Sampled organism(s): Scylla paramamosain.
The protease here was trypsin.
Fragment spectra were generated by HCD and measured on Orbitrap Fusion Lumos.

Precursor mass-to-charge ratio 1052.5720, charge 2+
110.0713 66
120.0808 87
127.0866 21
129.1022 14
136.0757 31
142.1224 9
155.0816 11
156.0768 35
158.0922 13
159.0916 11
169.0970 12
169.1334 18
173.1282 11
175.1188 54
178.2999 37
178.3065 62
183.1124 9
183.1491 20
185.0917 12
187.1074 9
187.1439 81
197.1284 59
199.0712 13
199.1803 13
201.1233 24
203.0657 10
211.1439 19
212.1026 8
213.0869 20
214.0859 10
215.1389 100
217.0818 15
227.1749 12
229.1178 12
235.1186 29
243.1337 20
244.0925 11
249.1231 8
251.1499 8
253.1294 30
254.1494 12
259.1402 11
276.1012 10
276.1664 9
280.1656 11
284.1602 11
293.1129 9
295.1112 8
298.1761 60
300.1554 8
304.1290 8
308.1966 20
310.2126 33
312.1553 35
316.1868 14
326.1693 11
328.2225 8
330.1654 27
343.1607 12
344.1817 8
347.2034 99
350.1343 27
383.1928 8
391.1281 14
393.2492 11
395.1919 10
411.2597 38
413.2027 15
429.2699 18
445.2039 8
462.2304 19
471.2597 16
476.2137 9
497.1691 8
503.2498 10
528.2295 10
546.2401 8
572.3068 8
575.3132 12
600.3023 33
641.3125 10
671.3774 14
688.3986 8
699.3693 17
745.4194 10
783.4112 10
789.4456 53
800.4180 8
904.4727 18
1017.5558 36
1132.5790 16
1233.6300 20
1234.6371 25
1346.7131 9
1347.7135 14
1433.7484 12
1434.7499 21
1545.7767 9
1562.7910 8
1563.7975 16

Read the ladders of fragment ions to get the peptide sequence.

Converting the precursor at m/z 1052.5720 (2+) to neutral mass gives 2103.129 Da.

y series, C-terminal end first, starting from the mass of water plus a proton (19.018):
y1 175.1188: +156.1010 = R
y2 276.1664: +101.0476 = T
y3 347.2034: +71.0370 = A
y4 462.2304: +115.0270 = D
y5 575.3132: +113.0828 = L/I
y6 688.3986: +113.0854 = L/I
y7 789.4456: +101.0470 = T
y8 904.4727: +115.0271 = D
y9 1017.5558: +113.0831 = L/I
y10 1132.5790: +115.0232 = D
y11 1233.6300: +101.0510 = T
y12 1346.7131: +113.0831 = L/I
y13 1433.7484: +87.0353 = S
y14 1562.7910: +129.0426 = E
Interval from the last y ion to the full peptide (MH+): 541.35 = a stretch of undetermined residues

b series | from N-terminus | start H+ (1.007):
b2 215.1389: +214.1316 = a mass that would fit L/I + T
b3 328.2225: +113.0836 = L/I
b4 429.2699: +101.0474 = T

Joining the ladders at b 429.2699 and y 1562.7910: 113.08 = L/I

The steps fix {214.1316}LTLESLTDLDTLLDATR, where a mass stands for residues that they leave open. I and L are not distinguished.

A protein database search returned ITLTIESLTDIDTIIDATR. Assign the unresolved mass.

214.1316 = IT (calculated 214.132)
Its calculated mass is 2103.131 Da, and the precursor gives 2103.129.

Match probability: 99%
Annotation: 175.1188 is y1; 276.1664 is y2; 347.2034 is y3; 462.2304 is y4; 575.3132 is y5; 688.3986 is y6; 789.4456 is y7; 904.4727 is y8; 1017.5558 is y9; 1132.5790 is y10; 1233.6300 is y11; 1346.7131 is y12; 1433.7484 is y13; 1562.7910 is y14; 215.1389 is b2; 328.2225 is b3; 429.2699 is b4; 158.0922 is y1-NH3; 259.1402 is y2-NH3; 445.2039 is y4-NH3; 671.3774 is y6-NH3; 197.1284 is b2-H2O; 310.2126 is b3-H2O; 411.2597 is b4-H2O; 187.1439 is a2; 298.1761 is internal TLT-H2O; 300.1554 is internal IDA; 312.1553 is internal IES-H2O; 316.1868 is internal TLT; 326.1693 is internal TIE-H2O; 330.1654 is internal IES; 344.1817 is internal TIE; 1234.6371 is y11 M+1; 1347.7135 is y12 M+1; 1434.7499 is y13 M+1